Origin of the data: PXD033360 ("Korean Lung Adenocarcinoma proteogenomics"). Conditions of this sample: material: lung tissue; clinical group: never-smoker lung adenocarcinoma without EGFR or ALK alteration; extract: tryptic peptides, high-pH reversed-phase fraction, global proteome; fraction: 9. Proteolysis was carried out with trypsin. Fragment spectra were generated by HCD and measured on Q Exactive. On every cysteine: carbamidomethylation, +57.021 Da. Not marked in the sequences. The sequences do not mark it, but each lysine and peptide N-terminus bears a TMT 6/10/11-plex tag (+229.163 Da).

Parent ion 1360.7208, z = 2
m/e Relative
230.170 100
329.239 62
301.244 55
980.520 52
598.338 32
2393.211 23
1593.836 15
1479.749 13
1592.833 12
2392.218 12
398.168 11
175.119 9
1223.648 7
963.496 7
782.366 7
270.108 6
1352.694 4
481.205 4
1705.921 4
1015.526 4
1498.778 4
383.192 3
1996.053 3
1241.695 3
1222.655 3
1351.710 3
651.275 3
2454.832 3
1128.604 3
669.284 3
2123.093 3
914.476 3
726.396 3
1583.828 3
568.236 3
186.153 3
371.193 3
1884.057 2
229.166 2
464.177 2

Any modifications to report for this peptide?
No.

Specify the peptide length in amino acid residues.
Residue count: 22.

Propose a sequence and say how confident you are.
- VPGDQTSTIIQELEPGVEYFIR, 99%

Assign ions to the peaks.
- 230.170: tag ion
- 329.239: b1
- 301.244: a1
- 980.520: y8
- 598.338: b4
- 2393.211: y21 13C
- 1593.836: y13 13C
- 1479.749: y12
- 1592.833: y13
- 2392.218: y21
- 398.168: int PGDQ
- 175.119: y1
- 963.496: y8-NH3
- 270.108: int PGD
- 1705.921: y14
- 1015.526: b8
- 1498.778: b12
- 383.192: int EPGV
- 1241.695: b10
- 1222.655: y10
- 1351.710: y11
- 1128.604: b9
- 2123.093: b18
- 914.476: b7
- 726.396: b5
- 371.193: int IQE

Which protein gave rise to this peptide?
Tenascin (TNC, P24821), residues 670 to 691.

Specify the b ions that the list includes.
b1, b4, b5, b7, b8, b9, b10, b12 and b18.

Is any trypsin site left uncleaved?
Count: 0.

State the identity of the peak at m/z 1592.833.
m/z 1592.833 = y13; the last 13 residues (IQELEPGVEYFIR), charge 1+.